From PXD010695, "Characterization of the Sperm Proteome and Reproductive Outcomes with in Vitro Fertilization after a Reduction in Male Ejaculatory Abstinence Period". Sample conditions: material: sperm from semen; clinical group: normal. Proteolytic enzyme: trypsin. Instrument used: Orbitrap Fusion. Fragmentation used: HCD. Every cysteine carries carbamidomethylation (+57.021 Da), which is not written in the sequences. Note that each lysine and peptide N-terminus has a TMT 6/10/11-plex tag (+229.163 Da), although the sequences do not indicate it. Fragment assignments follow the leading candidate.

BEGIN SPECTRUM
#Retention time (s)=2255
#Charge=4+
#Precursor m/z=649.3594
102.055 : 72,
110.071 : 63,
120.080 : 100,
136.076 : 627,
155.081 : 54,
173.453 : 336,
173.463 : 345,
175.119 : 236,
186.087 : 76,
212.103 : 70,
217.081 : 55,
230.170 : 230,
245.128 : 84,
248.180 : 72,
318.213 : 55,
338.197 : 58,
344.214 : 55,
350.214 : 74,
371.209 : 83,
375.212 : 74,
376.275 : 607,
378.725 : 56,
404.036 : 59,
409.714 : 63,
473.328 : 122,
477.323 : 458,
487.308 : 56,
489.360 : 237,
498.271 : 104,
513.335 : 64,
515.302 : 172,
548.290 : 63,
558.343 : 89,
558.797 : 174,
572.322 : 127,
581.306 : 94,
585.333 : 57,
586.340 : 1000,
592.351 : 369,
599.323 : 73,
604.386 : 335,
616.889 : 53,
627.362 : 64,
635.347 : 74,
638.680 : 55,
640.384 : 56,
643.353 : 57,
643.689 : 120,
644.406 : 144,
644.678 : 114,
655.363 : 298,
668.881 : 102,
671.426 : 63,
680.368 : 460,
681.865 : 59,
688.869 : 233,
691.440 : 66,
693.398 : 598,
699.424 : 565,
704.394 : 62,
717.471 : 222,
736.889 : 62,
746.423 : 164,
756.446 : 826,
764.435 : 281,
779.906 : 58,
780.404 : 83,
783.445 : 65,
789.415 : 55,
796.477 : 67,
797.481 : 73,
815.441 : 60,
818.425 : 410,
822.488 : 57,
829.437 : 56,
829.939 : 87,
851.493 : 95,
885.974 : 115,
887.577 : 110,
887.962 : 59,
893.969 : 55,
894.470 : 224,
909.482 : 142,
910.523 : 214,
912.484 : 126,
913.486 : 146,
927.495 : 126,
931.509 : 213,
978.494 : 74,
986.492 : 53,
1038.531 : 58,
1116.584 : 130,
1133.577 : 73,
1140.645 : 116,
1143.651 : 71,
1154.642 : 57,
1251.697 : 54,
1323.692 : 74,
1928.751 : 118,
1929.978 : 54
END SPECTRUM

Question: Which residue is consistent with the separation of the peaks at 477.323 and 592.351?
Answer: gap=115.028; residue=aspartate (D); residue mass=115.027

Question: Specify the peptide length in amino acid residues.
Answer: 21 amino acid residues.

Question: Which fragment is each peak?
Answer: {"376.275": "y1 +K", "477.323": "y2 +T", "592.351": "y3 +D", "693.398": "y4 +T", "764.435": "y5 +A", "927.495": "y6 +Y", "515.302": "b3 +DGL", "586.340": "b4 +A", "699.424": "b5 +L", "756.446": "b6 +G", "910.523": "b8 +PG", "1154.642": "b10 +PF", "338.197": "y4-H2O++", "746.423": "y5-H2O", "909.482": "y6-H2O", "1038.531": "y7-H2O", "1323.692": "y10-H2O", "487.308": "a3", "558.343": "a4", "671.426": "a5", "155.081": "int. GP", "212.103": "int. GPG", "217.081": "int. TD", "245.128": "int. PF", "498.271": "int. PGPFV", "599.323": "int. PGPFVT", "102.055": "Imm-E", "120.080": "Imm-F", "136.076": "Imm-Y", "230.170": "intact tag"}

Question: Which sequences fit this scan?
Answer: {"DGLALGPGPFVTALEYATDTK": "confident, 99%"}